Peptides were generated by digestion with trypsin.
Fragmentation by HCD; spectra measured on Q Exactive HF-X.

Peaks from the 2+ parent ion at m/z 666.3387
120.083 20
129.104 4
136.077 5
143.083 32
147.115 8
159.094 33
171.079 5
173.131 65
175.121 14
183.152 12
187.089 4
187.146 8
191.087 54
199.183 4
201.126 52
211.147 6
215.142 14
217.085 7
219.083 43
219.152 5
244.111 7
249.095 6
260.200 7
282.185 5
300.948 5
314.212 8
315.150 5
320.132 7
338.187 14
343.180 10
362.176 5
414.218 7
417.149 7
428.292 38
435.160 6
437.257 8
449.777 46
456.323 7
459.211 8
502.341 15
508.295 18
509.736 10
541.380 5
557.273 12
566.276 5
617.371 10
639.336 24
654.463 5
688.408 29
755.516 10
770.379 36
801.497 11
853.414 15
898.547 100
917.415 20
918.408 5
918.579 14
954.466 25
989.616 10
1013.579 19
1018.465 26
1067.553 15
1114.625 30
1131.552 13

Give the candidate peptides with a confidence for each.
1) SILTM[+15.9949]MMAVYR (0.99)

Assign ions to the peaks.
136.077 -> immonium Y; 173.131 -> a(2); 175.121 -> y(1); 201.126 -> b(2); 314.212 -> b(3); 338.187 -> y(2); 362.176 -> internal LTM[+15.9949]; 437.257 -> y(3); 459.211 -> y(7)++; 508.295 -> y(4); 509.736 -> y(8)++; 557.273 -> y(9)-H2O++; 566.276 -> y(9)++; 639.336 -> y(5); 770.379 -> y(6); 853.414 -> y(7)-CH4SO; 917.415 -> y(7); 954.466 -> y(8)-CH4SO; 1018.465 -> y(8); 1067.553 -> y(9)-CH4SO; 1131.552 -> y(9)

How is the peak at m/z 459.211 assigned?
m/z 459.211 corresponds to y(7)++, i.e. the last 7 residues (MMMAVYR), charge 2+.

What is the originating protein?
Threonine--tRNA ligase (thrS, A0AB35FYD6, Leuconostoc gelidum), residues 405 to 415; the same sequence is also encoded elsewhere (other genes: 1).